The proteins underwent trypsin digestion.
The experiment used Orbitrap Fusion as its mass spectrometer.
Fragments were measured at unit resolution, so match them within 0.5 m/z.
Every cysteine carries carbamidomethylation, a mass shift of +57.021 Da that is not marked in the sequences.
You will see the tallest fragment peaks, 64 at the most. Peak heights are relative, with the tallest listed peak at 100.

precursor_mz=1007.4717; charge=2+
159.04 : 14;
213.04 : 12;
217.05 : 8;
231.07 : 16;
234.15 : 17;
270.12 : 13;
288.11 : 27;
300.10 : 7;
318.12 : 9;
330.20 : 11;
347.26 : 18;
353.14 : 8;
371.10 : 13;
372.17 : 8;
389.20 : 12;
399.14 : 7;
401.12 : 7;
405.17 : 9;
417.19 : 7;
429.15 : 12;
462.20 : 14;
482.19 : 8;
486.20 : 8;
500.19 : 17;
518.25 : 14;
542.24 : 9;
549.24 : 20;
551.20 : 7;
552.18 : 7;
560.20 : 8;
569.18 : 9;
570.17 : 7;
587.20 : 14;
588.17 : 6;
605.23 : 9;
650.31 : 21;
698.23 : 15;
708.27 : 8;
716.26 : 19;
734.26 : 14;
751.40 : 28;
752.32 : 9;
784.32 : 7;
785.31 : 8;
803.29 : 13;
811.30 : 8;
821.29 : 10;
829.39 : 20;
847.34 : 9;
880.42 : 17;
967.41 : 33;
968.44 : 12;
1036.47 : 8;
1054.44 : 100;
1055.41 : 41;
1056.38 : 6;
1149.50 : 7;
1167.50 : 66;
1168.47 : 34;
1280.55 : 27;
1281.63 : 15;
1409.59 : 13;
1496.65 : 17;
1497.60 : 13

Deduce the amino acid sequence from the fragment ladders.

Neutral precursor mass: 2012.929 Da, from m/z 1007.4717 at charge 2+.

y fragments, read from the C-terminus, starting with one water and one proton (19.018):
y2 234.15: +215.13 = a gap that could be K/Q + S, or N + T
y3 347.26: +113.11 = L/I
y4 462.20: +114.94 = D
y5 549.24: +87.04 = S
y6 650.31: +101.07 = T
y7 751.40: +101.09 = T
y8 880.42: +129.02 = E
y9 967.41: +86.99 = S
y10 1054.44: +87.03 = S
y11 1167.50: +113.06 = L/I
y12 1280.55: +113.05 = L/I
y13 1409.59: +129.04 = E
y14 1496.65: +87.06 = S
From: last y ion; to: whole peptide (MH+); difference: 517.29 = unidentified residues

Reading from the N-terminal end, the b series starts at a proton (1.007):
b2 159.04: +158.03 = a gap that could be A + S, or G + T
b3 288.11: +129.07 = E
b4 389.20: +101.09 = T
b5 518.25: +129.05 = E
b6 605.23: +86.98 = S
b7 734.26: +129.03 = E
b8 847.34: +113.08 = L/I

That gives [gap 158.03]ETESELLSSETTSDL[gap 215.13]; these steps do not settle the rest. L stands for leucine or isoleucine, which have the same mass.

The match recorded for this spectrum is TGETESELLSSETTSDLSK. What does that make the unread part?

- TG: calculated 158.069, observed 158.03
- SK: calculated 215.127, observed 215.13
Its calculated mass is 2012.927 Da, and the precursor gives 2012.929.

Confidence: 0.99
Fragment assignments:
ion	m/z
b2	159.04
y2-NH3	217.05
y2	234.15
b3-H2O	270.12
b3	288.11
y3-NH3	330.20
y3	347.26
b4-H2O	371.10
b4	389.20
y4	462.20
b5-H2O	500.19
b5	518.25
y5	549.24
b6-H2O	587.20
b6	605.23
y6	650.31
b7-H2O	716.26
b7	734.26
y7	751.40
y7 isotope	752.32
b8-H2O	829.39
b8	847.34
y8	880.42
y9	967.41
y9 isotope	968.44
y10-H2O	1036.47
y10	1054.44
y10 isotope	1055.41
y11-H2O	1149.50
y11	1167.50
y11 isotope	1168.47
y12	1280.55
y12 isotope	1281.63
y13	1409.59
y14	1496.65
y14 isotope	1497.60